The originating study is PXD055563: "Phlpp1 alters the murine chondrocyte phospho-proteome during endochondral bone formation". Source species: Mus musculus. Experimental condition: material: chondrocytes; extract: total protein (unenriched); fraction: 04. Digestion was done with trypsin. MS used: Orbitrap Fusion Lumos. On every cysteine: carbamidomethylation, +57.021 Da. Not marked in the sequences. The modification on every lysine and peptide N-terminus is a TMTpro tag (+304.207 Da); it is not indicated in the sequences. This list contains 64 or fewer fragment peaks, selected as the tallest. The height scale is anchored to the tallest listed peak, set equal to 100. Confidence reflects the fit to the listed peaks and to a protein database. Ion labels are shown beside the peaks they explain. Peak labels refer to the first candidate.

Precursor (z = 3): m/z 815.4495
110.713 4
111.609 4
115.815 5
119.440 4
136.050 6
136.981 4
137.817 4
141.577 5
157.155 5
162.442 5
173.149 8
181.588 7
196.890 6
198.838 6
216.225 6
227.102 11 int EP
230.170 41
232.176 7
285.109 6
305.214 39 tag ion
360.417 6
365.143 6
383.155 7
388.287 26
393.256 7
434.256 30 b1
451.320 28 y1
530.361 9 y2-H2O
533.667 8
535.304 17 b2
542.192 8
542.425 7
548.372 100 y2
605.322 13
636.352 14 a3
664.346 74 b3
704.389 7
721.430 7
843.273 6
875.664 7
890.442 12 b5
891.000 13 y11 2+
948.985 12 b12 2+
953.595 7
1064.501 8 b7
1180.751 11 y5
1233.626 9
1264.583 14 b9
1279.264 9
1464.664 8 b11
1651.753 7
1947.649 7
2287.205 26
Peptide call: ETEPESSAEAEKPK
Match confidence: firm, 99%
Mods: only the fixed ones
Elemental formula: C87[13C]21H177N19[15N]6O37
Error: +0.1 ppm
Intensity explained: 56%
Backbone bonds with an ion: 9 of 13
Taxon: Mus musculus
Residues whose order the peaks leave open: P4-E5, A8-E9, A10-E11